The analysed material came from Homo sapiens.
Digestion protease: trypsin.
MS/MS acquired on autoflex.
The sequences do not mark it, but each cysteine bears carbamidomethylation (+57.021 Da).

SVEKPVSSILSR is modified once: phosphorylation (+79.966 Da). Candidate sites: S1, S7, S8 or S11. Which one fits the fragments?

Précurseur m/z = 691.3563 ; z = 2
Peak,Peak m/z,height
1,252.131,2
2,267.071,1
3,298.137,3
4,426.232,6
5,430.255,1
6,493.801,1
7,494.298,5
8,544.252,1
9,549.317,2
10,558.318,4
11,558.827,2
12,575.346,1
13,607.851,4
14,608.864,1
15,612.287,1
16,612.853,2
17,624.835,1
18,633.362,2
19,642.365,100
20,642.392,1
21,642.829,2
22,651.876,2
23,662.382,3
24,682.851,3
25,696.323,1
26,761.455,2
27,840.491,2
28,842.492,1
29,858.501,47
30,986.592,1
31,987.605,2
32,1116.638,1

With the modification on S1 there is a fit to y11++ at 607.851, y6 at 662.382 and y8 at 858.501; with it on S7 there is not. For y10++ at 558.318, y11++ at 607.851 and y8 at 858.501, S1 gives a match and placement on S8 gives none. Putting the modification on S1 matches y10++ at 558.318, y11++ at 607.851 and y8 at 858.501; putting it on S11 does not. Modified at S1: S(+79.97)VEKPVSSILSR.

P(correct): 0.99
Identified fragments: parent-H3PO4++ = 642.37; y8 = 858.50; b4-H3PO4 = 426.23; y11++ = 607.85; y10++ = 558.32; parent-NH3++ = 682.85; y6 = 662.38; b3-H3PO4 = 298.14; y7 = 761.46; y8-H2O = 840.49; y10-H2O++ = 549.32; y9 = 986.59; y5 = 575.35; b2 = 267.07; y9++ = 493.80